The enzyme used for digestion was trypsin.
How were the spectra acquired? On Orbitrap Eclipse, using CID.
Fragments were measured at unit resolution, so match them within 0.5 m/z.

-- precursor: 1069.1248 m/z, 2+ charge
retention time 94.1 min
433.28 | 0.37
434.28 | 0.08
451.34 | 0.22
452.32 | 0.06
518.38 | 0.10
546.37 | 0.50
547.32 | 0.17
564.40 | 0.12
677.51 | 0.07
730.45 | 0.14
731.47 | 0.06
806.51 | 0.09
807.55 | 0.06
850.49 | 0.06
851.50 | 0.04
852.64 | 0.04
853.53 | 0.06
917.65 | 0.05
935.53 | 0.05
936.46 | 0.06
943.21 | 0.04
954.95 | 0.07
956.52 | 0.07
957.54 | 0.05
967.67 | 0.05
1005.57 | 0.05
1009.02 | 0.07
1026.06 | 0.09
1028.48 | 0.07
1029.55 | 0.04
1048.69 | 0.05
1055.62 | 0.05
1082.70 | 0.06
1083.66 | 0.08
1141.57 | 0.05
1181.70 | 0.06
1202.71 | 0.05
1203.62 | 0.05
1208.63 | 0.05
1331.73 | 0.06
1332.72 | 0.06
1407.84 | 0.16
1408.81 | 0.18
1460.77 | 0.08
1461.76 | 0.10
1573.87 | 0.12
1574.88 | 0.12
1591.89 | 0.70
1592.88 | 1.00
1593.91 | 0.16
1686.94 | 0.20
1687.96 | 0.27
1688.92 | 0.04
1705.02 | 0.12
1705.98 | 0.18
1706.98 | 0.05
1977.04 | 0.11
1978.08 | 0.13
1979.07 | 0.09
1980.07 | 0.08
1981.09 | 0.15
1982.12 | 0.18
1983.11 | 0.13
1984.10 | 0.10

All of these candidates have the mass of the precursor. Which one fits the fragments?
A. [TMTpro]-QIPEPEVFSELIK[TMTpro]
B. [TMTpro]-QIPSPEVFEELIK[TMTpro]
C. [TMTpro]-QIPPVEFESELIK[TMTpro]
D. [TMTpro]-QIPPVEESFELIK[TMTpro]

Candidate B.

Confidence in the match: 99%
Peak labels:
433.28 b1
451.34 y1
452.32 y1 isotope
518.38 a2
546.37 b2
547.32 b2 isotope
564.40 y2
677.51 y3
730.45 b4
731.47 b4 isotope
806.51 y4
807.55 y4 isotope
917.65 y5-H2O
935.53 y5
956.52 b6
957.54 b6 isotope
1055.62 b7
1082.70 y6
1181.70 y7
1202.71 b8
1331.73 b9
1332.72 b9 isotope
1407.84 y9
1408.81 y9 isotope
1460.77 b10
1573.87 b11
1591.89 y11
1686.94 b12
1687.96 y12-NH3
1688.92 y12-NH3 isotope
1705.02 y12